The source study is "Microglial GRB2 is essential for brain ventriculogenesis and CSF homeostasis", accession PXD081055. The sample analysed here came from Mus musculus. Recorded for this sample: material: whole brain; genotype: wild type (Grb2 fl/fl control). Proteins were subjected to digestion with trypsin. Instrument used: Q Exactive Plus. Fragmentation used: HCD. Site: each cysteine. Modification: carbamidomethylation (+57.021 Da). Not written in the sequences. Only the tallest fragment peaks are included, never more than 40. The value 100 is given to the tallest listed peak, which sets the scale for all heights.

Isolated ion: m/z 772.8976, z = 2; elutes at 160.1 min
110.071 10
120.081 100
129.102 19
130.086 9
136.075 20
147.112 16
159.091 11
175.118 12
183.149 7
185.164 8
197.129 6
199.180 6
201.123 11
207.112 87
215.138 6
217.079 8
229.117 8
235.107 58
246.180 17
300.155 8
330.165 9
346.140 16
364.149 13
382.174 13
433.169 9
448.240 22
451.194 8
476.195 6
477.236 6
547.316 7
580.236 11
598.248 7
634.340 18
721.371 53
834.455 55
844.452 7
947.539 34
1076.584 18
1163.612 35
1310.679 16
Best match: SFFSEIISSVSDVK
How sure: near certain
PTMs: none
Monoisotopic mass: 1543.7770 Da
Precursor error: +2.4 ppm
Bond coverage: 10 of 13
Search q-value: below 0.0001
Protein: Serine/threonine-protein phosphatase 2A 55 kDa regulatory subunit B gamma isoform (Ppp2r2c, Q8BG02)
Location: 275-288
Species: Mus musculus
Precursor neutral mass: 1543.781 Da
Fragment assignments: 120.081 is imm. F, 129.102 is y1-H2O, 130.086 is y1-NH3, 147.112 is y1, 201.123 is internal-IS, 207.112 is a2, 217.079 is internal-SE, 235.107 is b2, 246.180 is y2, 330.165 is internal-SEI, 346.140 is internal-FSE-H2O, 364.149 is internal-FSE, 382.174 is b3, 448.240 is y4, 451.194 is b4-H2O, 477.236 is internal-FSEI, 580.236 is b5-H2O, 598.248 is b5, 634.340 is y6, 721.371 is y7, 834.455 is y8, 947.539 is y9, 1076.584 is y10, 1163.612 is y11, 1310.679 is y12